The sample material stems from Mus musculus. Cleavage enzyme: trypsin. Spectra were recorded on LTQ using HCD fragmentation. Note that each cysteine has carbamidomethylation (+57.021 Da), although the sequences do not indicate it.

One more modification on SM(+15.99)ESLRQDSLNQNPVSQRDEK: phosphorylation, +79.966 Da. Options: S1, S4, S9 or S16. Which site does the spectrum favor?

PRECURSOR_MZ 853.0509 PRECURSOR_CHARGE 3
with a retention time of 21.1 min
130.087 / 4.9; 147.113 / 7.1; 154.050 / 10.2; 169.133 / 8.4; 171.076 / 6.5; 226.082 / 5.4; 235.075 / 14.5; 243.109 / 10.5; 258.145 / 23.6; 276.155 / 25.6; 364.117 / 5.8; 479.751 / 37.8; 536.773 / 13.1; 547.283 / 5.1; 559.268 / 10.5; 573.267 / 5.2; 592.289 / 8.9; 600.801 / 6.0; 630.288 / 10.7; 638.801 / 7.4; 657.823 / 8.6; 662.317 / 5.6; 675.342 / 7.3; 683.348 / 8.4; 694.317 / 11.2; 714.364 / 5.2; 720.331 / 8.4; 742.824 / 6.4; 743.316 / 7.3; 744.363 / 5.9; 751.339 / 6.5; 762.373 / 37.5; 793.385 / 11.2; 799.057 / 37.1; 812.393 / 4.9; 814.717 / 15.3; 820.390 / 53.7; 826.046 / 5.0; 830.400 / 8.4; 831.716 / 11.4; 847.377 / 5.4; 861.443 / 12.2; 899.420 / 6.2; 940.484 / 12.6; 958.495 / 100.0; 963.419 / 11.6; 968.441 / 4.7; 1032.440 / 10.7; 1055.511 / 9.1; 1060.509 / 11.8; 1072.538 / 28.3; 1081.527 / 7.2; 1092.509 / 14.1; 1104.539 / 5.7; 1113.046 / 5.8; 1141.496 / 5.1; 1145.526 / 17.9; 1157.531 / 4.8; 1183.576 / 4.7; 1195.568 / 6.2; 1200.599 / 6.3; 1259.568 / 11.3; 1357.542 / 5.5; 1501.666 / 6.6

The modification must be on S9, not on S4, to fit b(6) at 720.331 and b(8) at 963.419. Agreement with y(8)²⁺ at 479.751, y(6) at 762.373 and y(8) at 958.495 is found for S9 but not for S16. The signal assigned to b(2) at 235.075, b(6) at 720.331 and b(8) at 963.419 is compatible with S9 and not with S1. Site = S9; peptide = SM(+15.99)ESLRQDS(+79.97)LNQNPVSQRDEK.

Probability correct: 0.98
Matched peaks:
130.09  y(1)-NH3
147.11  y(1)
171.08  b(2)-CH4SO
235.08  b(2)
243.11  int. NQ
258.15  y(2)-H2O
276.16  y(2)
364.12  b(3)
479.75  y(8)²⁺
536.77  y(9)²⁺
547.28  y(4)
573.27  b(10)-H3PO4²⁺
592.29  y(10)-NH3²⁺
600.80  y(10)²⁺
630.29  b(11)-H3PO4²⁺
657.82  y(11)²⁺
675.34  y(5)
683.35  int. PVSQRD
694.32  b(12)-H3PO4²⁺
714.36  y(12)²⁺
720.33  b(6)
744.36  y(6)-H2O
751.34  b(13)-H3PO4²⁺
762.37  y(6)
820.39  p-H3PO4³⁺
831.72  p-CH4SO³⁺
847.38  p-NH3³⁺
861.44  y(7)
899.42  b(8)-CH4SO
940.48  y(8)-H2O
958.50  y(8)
963.42  b(8)
1032.44  b(9)-H3PO4
1055.51  y(9)-NH3
1072.54  y(9)
1092.51  b(19)-H3PO4²⁺
1113.05  y(19)-H3PO4²⁺
1141.50  b(19)²⁺
1145.53  b(10)-H3PO4
1183.58  y(10)-NH3
1200.60  y(10)
1259.57  b(11)-H3PO4
1357.54  b(11)
1501.67  b(13)-H3PO4